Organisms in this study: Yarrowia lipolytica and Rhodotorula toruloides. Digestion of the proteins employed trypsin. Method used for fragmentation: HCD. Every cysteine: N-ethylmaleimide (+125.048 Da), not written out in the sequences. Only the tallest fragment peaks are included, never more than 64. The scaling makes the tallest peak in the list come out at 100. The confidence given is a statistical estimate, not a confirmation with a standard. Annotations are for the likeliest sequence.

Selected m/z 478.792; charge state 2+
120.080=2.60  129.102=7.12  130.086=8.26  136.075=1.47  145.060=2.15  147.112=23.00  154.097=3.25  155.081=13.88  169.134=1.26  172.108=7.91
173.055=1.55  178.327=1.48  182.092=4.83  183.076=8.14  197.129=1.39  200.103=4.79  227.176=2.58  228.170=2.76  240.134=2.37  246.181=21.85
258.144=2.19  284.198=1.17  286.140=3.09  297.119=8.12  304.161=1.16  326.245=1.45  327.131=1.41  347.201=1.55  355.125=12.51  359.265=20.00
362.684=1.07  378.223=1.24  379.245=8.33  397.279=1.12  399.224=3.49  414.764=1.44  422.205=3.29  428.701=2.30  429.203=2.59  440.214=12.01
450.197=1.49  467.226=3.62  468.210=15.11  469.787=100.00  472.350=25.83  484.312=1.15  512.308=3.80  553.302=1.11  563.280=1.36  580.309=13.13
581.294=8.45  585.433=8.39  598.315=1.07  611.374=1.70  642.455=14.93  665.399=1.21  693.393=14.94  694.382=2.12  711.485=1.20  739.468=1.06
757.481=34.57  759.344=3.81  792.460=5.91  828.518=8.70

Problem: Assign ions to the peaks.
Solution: 129.10 y1-H2O; 130.09 y1-NH3; 145.06 int(DG-CO); 147.11 y1; 172.11 a2; 173.06 int(DG); 182.09 b2-H2O; 183.08 b2-NH3; 200.10 b2; 227.18 int(II); 228.17 y2-H2O; 246.18 y2; 284.20 int(GII); 286.14 int(DGI); 297.12 b3-H2O; 326.25 int(IIV); 355.13 b4-NH3; 359.27 y3; 379.25 y7++; 397.28 int(GIII); 399.22 int(DGII); 414.76 y8++; 467.23 b5-H2O; 468.21 b5-NH3; 469.79 precursor-H2O++; 472.35 y4; 580.31 b6-H2O; 581.29 b6-NH3; 585.43 y5; 598.32 b6; 642.46 y6; 693.39 b7-H2O; 694.38 b7-NH3; 739.47 y7-H2O; 757.48 y7; 792.46 b8-H2O; 828.52 y8

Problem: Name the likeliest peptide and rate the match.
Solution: QADGIIIVK (prob. 99%)

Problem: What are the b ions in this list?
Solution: b2 and b6.